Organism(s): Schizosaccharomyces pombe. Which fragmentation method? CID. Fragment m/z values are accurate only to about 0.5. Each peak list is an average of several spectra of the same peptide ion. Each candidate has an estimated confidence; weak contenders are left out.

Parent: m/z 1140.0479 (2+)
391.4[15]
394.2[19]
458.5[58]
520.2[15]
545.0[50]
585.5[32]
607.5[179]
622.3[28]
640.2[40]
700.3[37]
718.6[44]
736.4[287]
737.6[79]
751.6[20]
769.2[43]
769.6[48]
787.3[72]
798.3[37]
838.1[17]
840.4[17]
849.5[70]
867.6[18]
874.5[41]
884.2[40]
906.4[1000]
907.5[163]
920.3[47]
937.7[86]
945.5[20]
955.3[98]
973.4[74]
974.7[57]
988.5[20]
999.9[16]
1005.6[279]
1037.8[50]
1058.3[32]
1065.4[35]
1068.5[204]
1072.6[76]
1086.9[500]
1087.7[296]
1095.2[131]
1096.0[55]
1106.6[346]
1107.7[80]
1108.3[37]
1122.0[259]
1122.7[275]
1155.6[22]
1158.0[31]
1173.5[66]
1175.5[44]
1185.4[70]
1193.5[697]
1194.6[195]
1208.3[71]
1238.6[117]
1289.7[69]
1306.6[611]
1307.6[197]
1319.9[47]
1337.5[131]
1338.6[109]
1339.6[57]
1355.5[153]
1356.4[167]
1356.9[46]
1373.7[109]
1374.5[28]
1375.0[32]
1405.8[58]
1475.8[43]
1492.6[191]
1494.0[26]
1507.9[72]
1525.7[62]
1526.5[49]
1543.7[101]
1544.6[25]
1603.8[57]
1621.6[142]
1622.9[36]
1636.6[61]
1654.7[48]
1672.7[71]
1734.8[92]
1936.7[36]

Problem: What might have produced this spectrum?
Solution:
- SPSASDIESVLSTVGIESESER	near certain

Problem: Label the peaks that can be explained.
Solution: 520.2: y4; 607.5: y5; 736.4: y6; 849.5: y7; 906.4: y8; 1005.6: y9; 1106.6: y10; 1193.5: y11; 1306.6: y12; 1405.8: y13; 1492.6: y14; 1621.6: y15; 1734.8: y16; 787.3: b8; 874.5: b9; 973.4: b10; 1173.5: b12; 1373.7: b14; 1543.7: b16; 1672.7: b17; 988.5: y9-NH3; 1175.5: y11-H2O; 1289.7: y12-NH3; 1475.8: y14-NH3; 1603.8: y15-H2O; 640.2: b7-H2O; 769.2: b8-H2O; 955.3: b10-H2O; 1068.5: b11-H2O; 1155.6: b12-H2O; 1355.5: b14-H2O; 1525.7: b16-H2O; 1654.7: b17-H2O; 945.5: a10; 737.6: y6 M+1; 907.5: y8 M+1; 1107.7: y10 M+1; 1194.6: y11 M+1; 1307.6: y12 M+1; 1374.5: b14 M+1; 1526.5: b16-H2O M+1; 1544.6: b16 M+1